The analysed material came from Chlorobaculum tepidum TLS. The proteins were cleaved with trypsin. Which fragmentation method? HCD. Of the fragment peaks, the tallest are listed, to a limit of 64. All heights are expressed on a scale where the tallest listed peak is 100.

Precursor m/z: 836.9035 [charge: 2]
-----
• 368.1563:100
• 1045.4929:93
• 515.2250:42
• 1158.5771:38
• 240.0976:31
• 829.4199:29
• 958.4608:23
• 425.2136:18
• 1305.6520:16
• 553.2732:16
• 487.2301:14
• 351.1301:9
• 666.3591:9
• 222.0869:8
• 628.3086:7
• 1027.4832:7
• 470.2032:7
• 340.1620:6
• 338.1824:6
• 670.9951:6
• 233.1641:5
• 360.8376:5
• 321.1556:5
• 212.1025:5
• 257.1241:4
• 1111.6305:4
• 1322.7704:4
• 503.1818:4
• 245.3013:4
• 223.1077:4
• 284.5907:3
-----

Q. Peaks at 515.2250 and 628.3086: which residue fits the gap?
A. The distance between the peaks is 113.0836, which fits the residue mass of leucine or isoleucine (L/I), 113.0841.

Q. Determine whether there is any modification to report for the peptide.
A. Yes. Reportable: cyclisation to pyroglutamate on the N-terminus.

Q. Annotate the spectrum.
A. 368.1563 -> b3+, 1045.4929 -> y8+, 515.2250 -> b4+, 1158.5771 -> y9+, 240.0976 -> b2+, 829.4199 -> y6+, 958.4608 -> y7+, 425.2136 -> y3+, 1305.6520 -> y10+, 553.2732 -> y4+, 487.2301 -> a4+, 351.1301 -> b3-NH3+, 666.3591 -> y5+, 222.0869 -> b2-H2O+, 628.3086 -> b5+, 1027.4832 -> y8-H2O+, 340.1620 -> a3+, 338.1824 -> y2+, 321.1556 -> y2-NH3+, 212.1025 -> a2+, 257.1241 -> internal QQ

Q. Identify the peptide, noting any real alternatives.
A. [Gln->pyro-Glu]-QQQFLSEYLQSYR
Estimated probability: 0.99

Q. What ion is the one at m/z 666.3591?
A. At m/z 666.3591 the ion is y5+, which denotes the last 5 residues (LQSYR), charge 1+.

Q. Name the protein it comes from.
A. Peptidyl-prolyl cis-trans isomerase, PpiC-type (CT0203, Q8KFW7), residues 679 to 691.

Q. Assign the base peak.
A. The ion observed at m/z 368.1563 is b3+. It represents the first 3 residues (QQQ), charge 1+.